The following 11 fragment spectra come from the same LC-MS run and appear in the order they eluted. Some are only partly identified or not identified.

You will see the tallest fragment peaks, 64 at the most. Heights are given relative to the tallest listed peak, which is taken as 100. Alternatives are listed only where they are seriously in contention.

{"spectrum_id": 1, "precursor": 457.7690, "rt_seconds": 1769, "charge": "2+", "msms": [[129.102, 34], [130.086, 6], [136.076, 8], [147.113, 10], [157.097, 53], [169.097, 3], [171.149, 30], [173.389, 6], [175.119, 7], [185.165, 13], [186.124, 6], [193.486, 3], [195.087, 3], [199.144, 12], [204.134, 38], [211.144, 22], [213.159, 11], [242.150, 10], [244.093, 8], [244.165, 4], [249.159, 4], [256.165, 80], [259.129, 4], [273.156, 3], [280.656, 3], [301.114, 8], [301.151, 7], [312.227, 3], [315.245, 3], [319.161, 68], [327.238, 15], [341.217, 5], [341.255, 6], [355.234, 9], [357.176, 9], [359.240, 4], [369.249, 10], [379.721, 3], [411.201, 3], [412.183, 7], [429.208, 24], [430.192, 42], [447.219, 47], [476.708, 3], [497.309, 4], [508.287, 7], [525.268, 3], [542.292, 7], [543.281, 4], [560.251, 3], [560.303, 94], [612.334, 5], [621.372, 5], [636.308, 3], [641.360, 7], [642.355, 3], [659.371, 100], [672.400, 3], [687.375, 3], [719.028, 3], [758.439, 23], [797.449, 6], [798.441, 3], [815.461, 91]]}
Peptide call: VGVVIQN[Deamidated]GK
Est. probability: 99%
Cleavages seen: 8 of 8
Neutral mass: 913.523 Da
Order taken from the database: none
Peak annotations: y1 (147.113), y2 (204.134), y3 (319.161), y4 (447.219), y5 (560.303), y5^2 (280.656), y6 (659.371), y7 (758.439), y7^2 (379.721), y8 (815.461), b2 (157.097), b3 (256.165), b4 (355.234), y1-17 (130.086), y2-18 (186.124), y3-18 (301.151), y4-18 (429.208), y4-17 (430.192), y5-17 (543.281), y8-17 (798.441), a2 (129.102), a4 (327.238), int(VV-28) (171.149), int(VI-28) (185.165), int(VV) (199.144), int(VI) (213.159), int(IQ) (242.150), int(QN[Deamidated]) (244.093), int(QN[Deamidated]G) (301.114), int(VVI) (312.227), int(VIQ) (341.217), int(IQN[Deamidated]) (357.176), int(GVVI) (369.249)

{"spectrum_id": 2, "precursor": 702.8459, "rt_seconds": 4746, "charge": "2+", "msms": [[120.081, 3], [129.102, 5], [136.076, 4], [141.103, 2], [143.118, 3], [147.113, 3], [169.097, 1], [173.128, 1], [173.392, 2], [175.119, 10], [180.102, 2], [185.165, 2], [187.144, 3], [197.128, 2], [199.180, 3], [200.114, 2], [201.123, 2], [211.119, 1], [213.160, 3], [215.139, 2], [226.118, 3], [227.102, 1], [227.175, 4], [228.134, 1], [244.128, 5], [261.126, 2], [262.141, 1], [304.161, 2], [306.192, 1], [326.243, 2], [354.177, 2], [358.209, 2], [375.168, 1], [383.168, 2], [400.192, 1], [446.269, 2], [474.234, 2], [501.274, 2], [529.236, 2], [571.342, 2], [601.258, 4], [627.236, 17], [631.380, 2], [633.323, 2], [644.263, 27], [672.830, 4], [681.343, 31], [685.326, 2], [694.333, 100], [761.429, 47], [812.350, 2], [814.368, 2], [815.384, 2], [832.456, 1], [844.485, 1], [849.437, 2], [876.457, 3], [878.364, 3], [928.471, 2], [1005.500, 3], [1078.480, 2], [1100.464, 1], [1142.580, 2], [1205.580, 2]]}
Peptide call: [Carbamyl]-RAEEDPAFASIR
Est. probability: 90%
Cleavages seen: 7 of 11
Neutral mass: 1403.677 Da
Order taken from the database: A2-E3, P6-A7, A9-I11
Peak annotations: y1 (175.119), y4 (446.269), y7 (761.429), y8 (876.457), y9 (1005.500), y11 (1205.580), b1 (200.114), b3 (400.192), b4 (529.236), b5 (644.263), b7 (812.350), y3-17 (358.209), b3-17 (383.168), b5-17 (627.236), b10-17 (1100.464), precursor-17^2 (694.333), int(PA-28) (141.103), int(PA) (169.097), int(SI-28) (173.128), int(SI) (201.123), int(PAFAS) (474.234), immonium F (120.081)

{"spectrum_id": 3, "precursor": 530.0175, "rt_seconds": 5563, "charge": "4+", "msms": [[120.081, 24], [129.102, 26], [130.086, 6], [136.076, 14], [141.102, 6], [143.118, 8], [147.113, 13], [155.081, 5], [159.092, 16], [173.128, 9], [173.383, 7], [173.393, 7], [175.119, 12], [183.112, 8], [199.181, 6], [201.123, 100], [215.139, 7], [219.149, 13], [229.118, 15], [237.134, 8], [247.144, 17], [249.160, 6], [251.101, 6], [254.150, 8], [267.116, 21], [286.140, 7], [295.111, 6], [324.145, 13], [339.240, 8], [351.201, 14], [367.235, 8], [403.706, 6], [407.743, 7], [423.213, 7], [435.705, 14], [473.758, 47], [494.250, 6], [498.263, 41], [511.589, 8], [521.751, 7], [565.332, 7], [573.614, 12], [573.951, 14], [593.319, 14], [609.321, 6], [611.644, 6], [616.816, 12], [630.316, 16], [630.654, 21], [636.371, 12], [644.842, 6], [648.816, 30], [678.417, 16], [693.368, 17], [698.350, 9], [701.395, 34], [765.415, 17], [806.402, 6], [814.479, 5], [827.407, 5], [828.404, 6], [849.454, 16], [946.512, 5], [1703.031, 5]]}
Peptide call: DLGIWHVPNKSPM[Oxidation]QHWR
Est. probability: 70%
Other candidates: something else (confidence 30%)
Neutral mass: 2116.041 Da
Peak annotations: y1 (175.119), y6^2 (435.705), y10^2 (648.816), y11^2 (698.350), y12^3 (511.589), y13^3 (573.614), y15^3 (630.316), b2 (229.118), b3 (286.140), y6-64 (806.402), y6-64^2 (403.706), y10-64^2 (616.816), a2 (201.123), int(WHV) (423.213), int(GIWH) (494.250), immonium W (159.092), y13^3 iso1 (573.951), y15^3 iso1 (630.654)

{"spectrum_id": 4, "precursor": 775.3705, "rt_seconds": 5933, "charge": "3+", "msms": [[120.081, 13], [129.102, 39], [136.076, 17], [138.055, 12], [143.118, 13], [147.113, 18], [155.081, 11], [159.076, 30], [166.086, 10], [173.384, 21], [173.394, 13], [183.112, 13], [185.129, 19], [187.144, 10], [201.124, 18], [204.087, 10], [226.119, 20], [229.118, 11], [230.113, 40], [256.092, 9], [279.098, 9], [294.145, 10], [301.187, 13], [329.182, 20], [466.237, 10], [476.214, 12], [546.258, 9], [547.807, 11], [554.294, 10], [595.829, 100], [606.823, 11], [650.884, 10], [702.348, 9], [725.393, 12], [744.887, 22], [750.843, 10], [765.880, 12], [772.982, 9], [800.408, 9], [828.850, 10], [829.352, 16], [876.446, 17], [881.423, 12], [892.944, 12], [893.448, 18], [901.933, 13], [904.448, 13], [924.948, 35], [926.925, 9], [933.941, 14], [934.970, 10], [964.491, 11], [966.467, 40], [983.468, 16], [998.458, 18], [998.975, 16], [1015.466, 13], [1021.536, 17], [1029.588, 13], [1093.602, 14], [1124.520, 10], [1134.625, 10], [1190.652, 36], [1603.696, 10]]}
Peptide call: TGAVM[Oxidation]SYMNYGIKPDIVSM[Dioxidation]AK
Est. probability: 35%
Other candidates: something else (confidence 65%)
Neutral mass: 2323.090 Da
Peak annotations: y1 (147.113), y11 (1190.652), y11^2 (595.829), y15^2 (881.423), y16^2 (924.948), y17^2 (998.458), b2 (159.076), b3 (230.113), b4 (329.182), b5 (476.214), y1-18 (129.102), y2-17 (201.124), y17-64^2 (966.467), a4 (301.187), immonium Y (136.076)

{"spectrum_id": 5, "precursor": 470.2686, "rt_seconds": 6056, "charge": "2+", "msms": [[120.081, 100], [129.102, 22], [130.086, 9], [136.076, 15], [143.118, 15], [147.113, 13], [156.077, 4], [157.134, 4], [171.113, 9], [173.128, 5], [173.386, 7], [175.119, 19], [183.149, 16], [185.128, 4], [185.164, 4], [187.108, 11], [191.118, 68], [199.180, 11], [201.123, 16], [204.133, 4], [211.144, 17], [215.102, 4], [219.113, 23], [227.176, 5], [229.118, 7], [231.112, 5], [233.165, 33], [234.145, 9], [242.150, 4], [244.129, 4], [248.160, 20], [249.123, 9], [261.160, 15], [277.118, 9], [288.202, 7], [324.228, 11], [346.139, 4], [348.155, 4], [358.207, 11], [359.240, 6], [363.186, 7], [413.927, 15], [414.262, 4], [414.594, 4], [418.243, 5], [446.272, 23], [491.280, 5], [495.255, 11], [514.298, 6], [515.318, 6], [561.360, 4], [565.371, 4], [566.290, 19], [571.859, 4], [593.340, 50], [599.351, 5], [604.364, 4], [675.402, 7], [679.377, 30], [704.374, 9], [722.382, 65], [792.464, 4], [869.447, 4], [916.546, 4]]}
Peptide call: FLLAGGFSK
Est. probability: 98%
Cleavages seen: 6 of 8
Neutral mass: 938.523 Da
Order taken from the database: G5-F7
Peak annotations: y1 (147.113), y2 (234.145), y5 (495.255), y6 (566.290), y7 (679.377), y8 (792.464), b2 (261.160), y1-18 (129.102), y1-17 (130.086), a2 (233.165), int(LAG) (242.150), immonium F (120.081)

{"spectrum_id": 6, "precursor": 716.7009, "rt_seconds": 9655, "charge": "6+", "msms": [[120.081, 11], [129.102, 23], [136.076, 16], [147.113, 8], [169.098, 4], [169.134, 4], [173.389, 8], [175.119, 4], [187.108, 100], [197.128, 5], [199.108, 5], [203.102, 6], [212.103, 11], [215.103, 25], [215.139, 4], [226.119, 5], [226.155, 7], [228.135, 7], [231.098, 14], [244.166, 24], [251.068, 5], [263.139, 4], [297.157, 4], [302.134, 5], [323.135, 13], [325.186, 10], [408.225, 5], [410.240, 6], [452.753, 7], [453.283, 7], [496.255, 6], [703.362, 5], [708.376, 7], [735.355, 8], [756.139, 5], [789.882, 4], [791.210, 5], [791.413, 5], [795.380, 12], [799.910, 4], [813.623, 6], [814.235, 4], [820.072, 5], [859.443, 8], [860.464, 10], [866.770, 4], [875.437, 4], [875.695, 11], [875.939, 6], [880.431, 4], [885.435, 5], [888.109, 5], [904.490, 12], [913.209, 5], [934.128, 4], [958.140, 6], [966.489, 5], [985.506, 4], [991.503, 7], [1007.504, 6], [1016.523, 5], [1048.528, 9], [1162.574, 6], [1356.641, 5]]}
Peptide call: DVEPNLKPGAALAFAHGFNIHYGYIKPSEDHPVFM[Oxidation]VAPK with an M+2 precursor
Est. probability: 60%
Other candidates: something else (confidence 40%)
Neutral mass: 4294.162 Da (M+2 peak)
Peak annotations: y1 (147.113), y2 (244.166), y6 (708.376), y8 (904.490), y8^2 (452.753), y13^2 (735.355), y21^3 (820.072), y23^3 (888.109), b2 (215.103), y1-18 (129.102), y2-18 (226.155), y13-64^2 (703.362), b19-18^2 (966.489), a2 (187.108), precursor^5 (859.443), int(AP) (169.098), int(PV-28) (169.134), int(PV) (197.128), int(PN) (212.103), int(PGA) (226.119), int(NL) (228.135), int(PGAA) (297.157), int(PNL) (325.186), int(PGAAL) (410.240), int(PNLK) (453.283), immonium F (120.081), immonium Y (136.076)

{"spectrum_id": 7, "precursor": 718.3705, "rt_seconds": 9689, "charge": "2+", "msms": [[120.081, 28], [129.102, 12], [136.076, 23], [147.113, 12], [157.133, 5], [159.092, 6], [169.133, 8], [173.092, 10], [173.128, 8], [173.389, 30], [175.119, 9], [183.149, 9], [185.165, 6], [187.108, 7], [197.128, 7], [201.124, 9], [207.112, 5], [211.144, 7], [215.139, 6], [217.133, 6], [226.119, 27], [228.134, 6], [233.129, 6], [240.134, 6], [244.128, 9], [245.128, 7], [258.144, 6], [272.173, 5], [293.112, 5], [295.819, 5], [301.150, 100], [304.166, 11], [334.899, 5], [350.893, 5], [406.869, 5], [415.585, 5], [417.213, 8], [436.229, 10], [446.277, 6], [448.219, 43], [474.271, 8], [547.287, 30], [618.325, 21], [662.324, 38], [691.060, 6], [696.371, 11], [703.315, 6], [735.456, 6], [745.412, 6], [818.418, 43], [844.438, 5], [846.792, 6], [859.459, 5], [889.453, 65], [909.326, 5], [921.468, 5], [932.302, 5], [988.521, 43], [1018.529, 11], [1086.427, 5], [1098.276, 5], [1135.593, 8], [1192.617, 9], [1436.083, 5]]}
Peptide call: [Carbamyl]-TVGFVAVGPEGGFR
Est. probability: 90%
Cleavages seen: 8 of 13
Neutral mass: 1434.726 Da
Order taken from the database: T1-V2, V7-G8, P9-E10, G11-F13
Peak annotations: y1 (175.119), y4 (436.229), y6 (662.324), y8 (818.418), y9 (889.453), y10 (988.521), y11 (1135.593), y12 (1192.617), b2 (244.128), b3 (301.150), b4 (448.219), b5 (547.287), b6 (618.325), b2-18 (226.119), int(AVG) (228.134), int(VGF) (304.166), immonium F (120.081)

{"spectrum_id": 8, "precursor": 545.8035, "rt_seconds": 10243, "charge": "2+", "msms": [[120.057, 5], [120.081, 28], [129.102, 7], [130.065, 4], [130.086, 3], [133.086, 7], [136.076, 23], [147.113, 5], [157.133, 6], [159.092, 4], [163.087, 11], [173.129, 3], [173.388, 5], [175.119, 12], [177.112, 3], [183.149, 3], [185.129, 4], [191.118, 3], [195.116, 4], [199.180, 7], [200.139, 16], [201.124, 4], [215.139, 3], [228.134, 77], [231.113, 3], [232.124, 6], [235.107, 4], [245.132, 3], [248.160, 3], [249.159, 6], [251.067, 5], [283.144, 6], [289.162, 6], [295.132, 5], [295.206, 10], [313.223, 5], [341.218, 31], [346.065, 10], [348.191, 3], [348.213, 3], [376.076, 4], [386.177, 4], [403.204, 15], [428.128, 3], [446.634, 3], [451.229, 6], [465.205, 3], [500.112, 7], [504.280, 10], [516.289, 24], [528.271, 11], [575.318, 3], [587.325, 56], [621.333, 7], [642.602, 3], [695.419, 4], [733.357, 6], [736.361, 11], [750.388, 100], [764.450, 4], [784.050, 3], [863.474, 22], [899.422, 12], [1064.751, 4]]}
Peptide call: [Carbamyl]-ALLYAINGGR
Est. probability: 85%
Other candidates: something else (confidence 15%)
Cleavages seen: 7 of 9
Neutral mass: 1089.592 Da
Order taken from the database: A1-L2
Peak annotations: y1 (175.119), y3 (289.162), y4 (403.204), y5 (516.289), y6 (587.325), y7 (750.388), y8 (863.474), b2 (228.134), b3 (341.218), b4 (504.280), b5 (575.318), y4-17 (386.177), y7-17 (733.357), a2 (200.139), a3 (313.223), int(AI-28) (157.133), int(AI) (185.129), int(YA) (235.107), int(LYA) (348.191), immonium Y (136.076)

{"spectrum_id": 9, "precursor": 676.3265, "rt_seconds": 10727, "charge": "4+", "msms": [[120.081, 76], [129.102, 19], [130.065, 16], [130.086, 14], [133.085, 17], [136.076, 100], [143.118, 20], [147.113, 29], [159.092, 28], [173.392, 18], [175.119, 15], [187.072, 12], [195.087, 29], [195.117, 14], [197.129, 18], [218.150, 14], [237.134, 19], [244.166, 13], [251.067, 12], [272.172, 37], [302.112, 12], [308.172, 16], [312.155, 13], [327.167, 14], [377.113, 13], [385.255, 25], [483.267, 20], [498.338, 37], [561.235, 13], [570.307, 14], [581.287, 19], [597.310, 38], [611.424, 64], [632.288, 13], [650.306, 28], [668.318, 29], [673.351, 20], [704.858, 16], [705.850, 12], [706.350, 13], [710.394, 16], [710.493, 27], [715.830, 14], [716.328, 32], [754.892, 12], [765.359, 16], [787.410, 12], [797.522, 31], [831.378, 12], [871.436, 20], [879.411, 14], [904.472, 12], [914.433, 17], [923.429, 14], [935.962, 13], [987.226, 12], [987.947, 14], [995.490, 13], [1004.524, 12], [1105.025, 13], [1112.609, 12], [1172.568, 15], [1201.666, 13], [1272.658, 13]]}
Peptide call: HGIWSSYESFVHVIDSM[Oxidation]LNQHAK with an M+1 precursor
Est. probability: 99%
Cleavages seen: 15 of 22
Neutral mass: 2701.277 Da (M+1 peak)
Order taken from the database: H1-G2, W4-S5, S9-V11, I14-D15, S16-M17, Q20-H21
Peak annotations: y1 (147.113), y2 (218.150), y4 (483.267), y5 (597.310), y6 (710.394), y10 (1172.568), y12^2 (704.858), y15^2 (871.436), y16^2 (935.962), b2 (195.087), b3 (308.172), b5 (581.287), b6 (668.318), b7 (831.378), b12^2 (715.830), b13^2 (765.359), b15^2 (879.411), y1-18 (129.102), y1-17 (130.086), y9-64 (995.490), b6-18 (650.306), int(VH) (237.134), immonium F (120.081), immonium Y (136.076), immonium W (159.092), b12^2 iso1 (716.328)

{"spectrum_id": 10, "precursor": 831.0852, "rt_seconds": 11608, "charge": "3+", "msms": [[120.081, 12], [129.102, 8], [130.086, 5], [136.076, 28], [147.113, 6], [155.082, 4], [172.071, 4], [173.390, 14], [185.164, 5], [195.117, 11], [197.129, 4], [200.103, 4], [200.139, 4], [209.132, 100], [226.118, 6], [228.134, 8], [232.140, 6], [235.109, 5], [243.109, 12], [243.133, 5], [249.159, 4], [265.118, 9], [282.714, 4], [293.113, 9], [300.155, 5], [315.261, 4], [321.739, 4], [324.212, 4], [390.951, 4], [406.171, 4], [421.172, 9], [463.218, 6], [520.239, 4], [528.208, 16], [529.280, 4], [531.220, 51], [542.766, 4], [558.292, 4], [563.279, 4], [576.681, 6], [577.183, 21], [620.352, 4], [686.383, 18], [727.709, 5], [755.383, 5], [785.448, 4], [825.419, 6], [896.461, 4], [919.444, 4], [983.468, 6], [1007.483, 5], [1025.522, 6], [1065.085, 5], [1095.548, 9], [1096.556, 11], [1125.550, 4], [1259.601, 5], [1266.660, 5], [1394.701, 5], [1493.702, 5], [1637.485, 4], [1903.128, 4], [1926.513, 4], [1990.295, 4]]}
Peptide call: YEQVIDAYIEGIAQAAANGHDLK with an M+2 precursor
Est. probability: 90%
Cleavages seen: 8 of 22
Neutral mass: 2490.234 Da (M+2 peak)
Order taken from the database: Y1-E2, I5-I9, E10-I12, A13-Q14, A16-L22
Peak annotations: y1 (147.113), y8 (825.419), y9 (896.461), b2 (293.113), b3 (421.172), b4 (520.239), b9 (1095.548), b12 (1394.701), y1-18 (129.102), y1-17 (130.086), y10-17 (1007.483), a2 (265.118), immonium Y (136.076), b9 iso1 (1096.556)

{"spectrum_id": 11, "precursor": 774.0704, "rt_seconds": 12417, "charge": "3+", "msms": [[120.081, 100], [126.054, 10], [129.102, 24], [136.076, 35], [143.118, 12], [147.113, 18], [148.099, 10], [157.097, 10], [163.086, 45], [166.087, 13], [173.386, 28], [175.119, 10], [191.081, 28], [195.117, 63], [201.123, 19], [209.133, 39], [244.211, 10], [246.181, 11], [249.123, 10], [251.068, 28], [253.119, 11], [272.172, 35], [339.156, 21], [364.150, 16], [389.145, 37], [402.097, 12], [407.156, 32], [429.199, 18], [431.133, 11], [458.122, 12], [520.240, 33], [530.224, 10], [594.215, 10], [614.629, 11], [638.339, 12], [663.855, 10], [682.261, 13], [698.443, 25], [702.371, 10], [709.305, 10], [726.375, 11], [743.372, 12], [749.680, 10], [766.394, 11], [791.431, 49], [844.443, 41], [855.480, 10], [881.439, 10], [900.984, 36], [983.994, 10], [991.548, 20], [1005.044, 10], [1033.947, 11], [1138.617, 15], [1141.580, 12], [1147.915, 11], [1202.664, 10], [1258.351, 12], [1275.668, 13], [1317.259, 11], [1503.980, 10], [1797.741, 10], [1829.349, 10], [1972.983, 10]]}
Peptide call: [Carbamyl]-FTDLIGVQQHFTVPASEFLK
Est. probability: 80%
Other candidates: something else (confidence 20%)
Neutral mass: 2319.189 Da
Peak annotations: y1 (147.113), y7 (791.431), y9 (991.548), y10 (1138.617), y11 (1275.668), y11^2 (638.339), y12^2 (702.371), y13^2 (766.394), y15^2 (844.443), y16^2 (900.984), b1 (191.081), b3 (407.156), b4 (520.240), y1-18 (129.102), b3-18 (389.145), a1 (163.086), int(GV) (157.097), int(TV) (201.123), int(FT) (249.123), int(SEF) (364.150), immonium F (120.081)

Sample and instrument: Experimental condition: organism: human gut microbiota; material: fecal microbes (stool). Proteins were digested with trypsin. These are HCD spectra acquired on Orbitrap Fusion.